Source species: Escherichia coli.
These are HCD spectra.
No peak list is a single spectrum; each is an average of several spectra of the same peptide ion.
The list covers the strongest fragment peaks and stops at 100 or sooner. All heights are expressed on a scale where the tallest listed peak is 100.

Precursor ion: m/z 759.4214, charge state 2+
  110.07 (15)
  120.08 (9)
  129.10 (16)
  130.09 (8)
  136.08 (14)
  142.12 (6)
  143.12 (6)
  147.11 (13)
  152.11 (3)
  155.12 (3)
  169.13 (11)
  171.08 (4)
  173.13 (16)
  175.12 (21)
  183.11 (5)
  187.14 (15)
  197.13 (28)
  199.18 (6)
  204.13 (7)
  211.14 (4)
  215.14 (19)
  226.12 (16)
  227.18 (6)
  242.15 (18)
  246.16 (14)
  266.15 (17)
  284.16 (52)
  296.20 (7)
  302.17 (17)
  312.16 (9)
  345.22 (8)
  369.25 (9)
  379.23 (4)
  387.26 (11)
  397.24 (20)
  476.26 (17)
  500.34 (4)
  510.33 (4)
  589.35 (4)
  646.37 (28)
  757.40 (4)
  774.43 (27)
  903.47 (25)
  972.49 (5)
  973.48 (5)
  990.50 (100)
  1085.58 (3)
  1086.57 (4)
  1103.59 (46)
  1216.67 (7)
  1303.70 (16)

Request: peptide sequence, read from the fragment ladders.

Precursor record: m/z 759.4214 | charge 2+ | neutral mass 1516.828 Da.

We read the y series from the C-terminus, starting from water plus a proton (19.018):
y1 175.12: +156.10 = R
y2 246.16: +71.04 = A
y3 345.22: +99.06 = V
y4 476.26: +131.04 = M
y5 589.35: +113.09 = L/I
y6 646.37: +57.02 = G
y7 774.43: +128.06 = Q
y8 903.47: +129.04 = E
y9 990.50: +87.03 = S
y10 1103.59: +113.09 = L/I
y11 1216.67: +113.08 = L/I
y12 1303.70: +87.03 = S
How far from the last y ion to MH+? 214.14 = a gap that may be L/I + T (this step gives no order)

b series read N-terminus first; origin at a proton (1.007):
b2 215.14: +214.13 = a gap that may be L/I + T (this step gives no order)
b3 302.17: +87.03 = S

Sequence with mass gaps: [gap 214.13]SLLSEQGLMVAR. I and L are not distinguished.

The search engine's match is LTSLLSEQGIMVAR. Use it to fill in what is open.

LT accounts for the 214.13 gap (calc. 214.132).
The whole peptide comes to 1516.828 Da, against 1516.828 measured.

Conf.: secure, 99%
Matched peaks: 175.12 y1 | 187.14 a2 | 197.13 b2-H2O | 199.18 internal LL-CO | 215.14 b2 | 227.18 internal LL | 246.16 y2 | 284.16 b3-H2O | 302.17 b3 | 345.22 y3 | 397.24 b4-H2O | 476.26 y4 | 510.33 b5-H2O | 589.35 y5 | 646.37 y6 | 757.40 y7-NH3 | 774.43 y7 | 903.47 y8 | 972.49 y9-H2O | 973.48 y9-NH3 | 990.50 y9 | 1085.58 y10-H2O | 1086.57 y10-NH3 | 1103.59 y10 | 1216.67 y11 | 1303.70 y12